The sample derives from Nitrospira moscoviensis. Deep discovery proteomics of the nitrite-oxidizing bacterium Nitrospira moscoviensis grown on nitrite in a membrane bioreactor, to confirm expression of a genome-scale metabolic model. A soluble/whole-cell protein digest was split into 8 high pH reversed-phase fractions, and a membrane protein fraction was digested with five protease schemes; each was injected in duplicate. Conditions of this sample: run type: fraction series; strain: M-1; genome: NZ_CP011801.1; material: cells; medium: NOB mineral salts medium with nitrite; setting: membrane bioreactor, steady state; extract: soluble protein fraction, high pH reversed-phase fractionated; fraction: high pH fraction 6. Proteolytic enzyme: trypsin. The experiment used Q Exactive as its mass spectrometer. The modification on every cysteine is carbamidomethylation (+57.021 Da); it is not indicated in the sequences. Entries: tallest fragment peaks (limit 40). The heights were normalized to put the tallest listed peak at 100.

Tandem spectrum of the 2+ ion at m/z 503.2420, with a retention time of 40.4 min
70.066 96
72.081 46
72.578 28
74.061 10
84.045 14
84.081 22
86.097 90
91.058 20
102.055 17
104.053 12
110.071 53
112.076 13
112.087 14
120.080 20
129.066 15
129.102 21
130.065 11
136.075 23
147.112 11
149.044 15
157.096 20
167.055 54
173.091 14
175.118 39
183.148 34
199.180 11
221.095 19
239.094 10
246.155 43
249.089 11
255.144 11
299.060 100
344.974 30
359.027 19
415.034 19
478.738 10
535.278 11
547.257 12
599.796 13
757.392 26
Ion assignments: 175.118 (y1), 246.155 (y2), 547.257 (y4), 757.392 (y6), 249.089 (b2), 221.095 (a2), 70.066 (P immonium), 74.061 (T immonium), 86.097 (L/I immonium), 104.053 (M immonium), 112.087 (R-NH3 immonium)
Candidate peptides: {"M(+15.99)TPIWDAR": "very strong, 98%"}
Calculated mass: 1004.4750 Da; Precursor mass error: -5.5 ppm; Matched intensity: 35%; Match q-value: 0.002; From protein: Tryptophan--tRNA ligase (trpS, A0A0K2GHJ2); Organism: Nitrospira moscoviensis; Stretches of unproven order: M1-T2, P3-I4, W5-D6